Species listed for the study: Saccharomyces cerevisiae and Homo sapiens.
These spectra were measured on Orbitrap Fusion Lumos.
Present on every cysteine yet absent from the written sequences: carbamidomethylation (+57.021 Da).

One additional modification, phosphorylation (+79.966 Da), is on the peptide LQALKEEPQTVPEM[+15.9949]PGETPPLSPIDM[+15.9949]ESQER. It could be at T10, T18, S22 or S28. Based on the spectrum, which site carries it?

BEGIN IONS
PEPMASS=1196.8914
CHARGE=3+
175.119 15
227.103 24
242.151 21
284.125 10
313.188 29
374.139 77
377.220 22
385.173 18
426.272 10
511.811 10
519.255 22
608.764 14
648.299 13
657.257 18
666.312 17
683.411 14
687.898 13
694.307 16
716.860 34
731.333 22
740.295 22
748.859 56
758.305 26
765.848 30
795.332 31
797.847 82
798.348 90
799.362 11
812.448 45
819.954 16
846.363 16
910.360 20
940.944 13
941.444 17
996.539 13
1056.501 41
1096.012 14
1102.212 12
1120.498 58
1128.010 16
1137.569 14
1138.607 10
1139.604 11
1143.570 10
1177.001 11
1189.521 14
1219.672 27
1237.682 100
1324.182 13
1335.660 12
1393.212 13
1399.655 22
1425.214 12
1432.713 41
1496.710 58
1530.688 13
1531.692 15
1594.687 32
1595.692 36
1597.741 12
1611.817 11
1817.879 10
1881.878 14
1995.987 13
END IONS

The fragment evidence, y(13)²⁺ at 797.847 and y(13) at 1594.687, agrees with S22 but not with T18. Ion(s) y(4) at 519.255, y(6) at 795.332 and y(9) at 1120.498: match for S22, no match for S28. Modification at S22 explains y(13)²⁺ at 797.847, b(11) at 1237.682 and y(13) at 1594.687; modification at T10 does not. The modification is located at S22, i.e. LQALKEEPQTVPEM[+15.9949]PGETPPLS[+79.9663]PIDM[+15.9949]ESQER.

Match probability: 0.99
Ions assigned: y(1) (175.119); int EP (227.103); b(2) (242.151); int PGE (284.125); b(3) (313.188); int PEM[+15.9949] (374.139); int PGET (385.173); b(4) (426.272); y(4) (519.255); y(5) (648.299); int PEM[+15.9949]PGE (657.257); b(6) (683.411); y(6)-CH4SO (731.333); y(13)-H3PO4²⁺ (748.859); y(13)-CH4SO²⁺ (765.848); y(6) (795.332); y(13)²⁺ (797.847); y(13)²⁺ isotope (798.348); b(7) (812.448); y(7)-CH4SO (846.363); y(7) (910.360); y(17)-H3PO4²⁺ (940.944); y(17)-H3PO4²⁺ isotope (941.444); y(9)-CH4SO (1056.501); y(9) (1120.498); b(10) (1138.607); b(10) isotope (1139.604); y(10)-H3PO4 (1189.521); b(11)-H2O (1219.672); b(11) (1237.682); y(12)-H3PO4 (1399.655); y(13)-H3PO4 (1496.710); y(13)-CH4SO (1530.688); y(13)-CH4SO isotope (1531.692); y(13) (1594.687); y(13) isotope (1595.692)